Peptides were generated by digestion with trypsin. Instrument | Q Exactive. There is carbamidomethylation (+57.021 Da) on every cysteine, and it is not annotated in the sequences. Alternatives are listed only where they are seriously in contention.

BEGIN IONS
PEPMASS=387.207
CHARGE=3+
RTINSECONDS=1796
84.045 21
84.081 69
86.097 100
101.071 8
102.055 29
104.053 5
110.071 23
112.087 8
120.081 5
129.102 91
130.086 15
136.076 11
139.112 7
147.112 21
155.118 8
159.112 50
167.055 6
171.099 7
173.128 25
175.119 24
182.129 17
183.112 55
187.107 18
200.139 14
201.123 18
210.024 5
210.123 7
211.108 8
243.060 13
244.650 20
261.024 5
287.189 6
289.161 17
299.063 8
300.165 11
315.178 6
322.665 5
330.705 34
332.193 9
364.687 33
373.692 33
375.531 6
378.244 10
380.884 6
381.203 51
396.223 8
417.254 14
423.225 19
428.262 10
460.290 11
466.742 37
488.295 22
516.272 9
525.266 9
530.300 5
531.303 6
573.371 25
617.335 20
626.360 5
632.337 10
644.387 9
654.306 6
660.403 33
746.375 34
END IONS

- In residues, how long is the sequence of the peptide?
  10 residues.

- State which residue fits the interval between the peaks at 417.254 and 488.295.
  A difference of 71.041 is observed; it matches alanine (A), residue mass 71.037.

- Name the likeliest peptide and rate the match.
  {"QVSVEEAKNR": "99%"}

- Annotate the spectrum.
  imm(E-H2O) at 84.045, imm(K-NH3) at 84.081, a1 at 101.071, imm(E) at 102.055, imm(R-NH3) at 112.087, y1 at 175.119, a2 at 200.139, b2-H2O at 210.123, b2-NH3 at 211.108, y4(2+) at 244.650, y2 at 289.161, y5-H2O(2+) at 300.165, y6-H2O(2+) at 364.687, y6(2+) at 373.692, parent-H2O(3+) at 381.203, b4-H2O at 396.223, y3 at 417.254, y7(2+) at 423.225, y8(2+) at 466.742, y4 at 488.295, y9(2+) at 516.272, b5-H2O at 525.266, y5 at 617.335, b6-H2O at 654.306, y6 at 746.375

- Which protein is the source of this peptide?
  Ras-related protein Ral-A (RALA, P11233, Homo sapiens), residues 136 to 145; number of other genes with the same peptide: 1.

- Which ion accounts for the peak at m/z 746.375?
  At m/z 746.375 the ion is y6, which denotes the last 6 residues (EEAKNR), charge 1+.

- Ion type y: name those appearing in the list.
  y1, y2, y3, y4, y5, y6, y7, y8 and y9.